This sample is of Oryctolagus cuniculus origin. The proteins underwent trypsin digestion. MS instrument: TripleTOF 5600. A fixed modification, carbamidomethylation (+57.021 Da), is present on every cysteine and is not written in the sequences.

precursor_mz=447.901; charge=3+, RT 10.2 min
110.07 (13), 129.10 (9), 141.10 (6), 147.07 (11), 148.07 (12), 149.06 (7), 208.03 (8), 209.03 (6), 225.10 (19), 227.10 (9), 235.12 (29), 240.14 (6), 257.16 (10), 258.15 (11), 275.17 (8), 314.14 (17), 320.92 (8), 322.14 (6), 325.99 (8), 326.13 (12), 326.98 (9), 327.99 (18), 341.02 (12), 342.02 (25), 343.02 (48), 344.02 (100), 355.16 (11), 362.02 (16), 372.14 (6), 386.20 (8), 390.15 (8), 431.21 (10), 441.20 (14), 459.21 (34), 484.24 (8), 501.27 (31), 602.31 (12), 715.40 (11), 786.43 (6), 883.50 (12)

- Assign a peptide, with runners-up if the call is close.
  PHSHPALTPEQK
Confidence: 99%
Not ruled out: n/a

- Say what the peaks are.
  {"imm H": 110.07, "y1-H2O": 129.10, "b2": 235.12, "y2-NH3": 258.15, "y2": 275.17, "internal PEQ": 355.16, "y3-H2O": 386.20, "b4-H2O": 441.20, "b4": 459.21, "y4-NH3": 484.24, "y4": 501.27, "y5": 602.31, "y6": 715.40, "y7": 786.43, "y8": 883.50}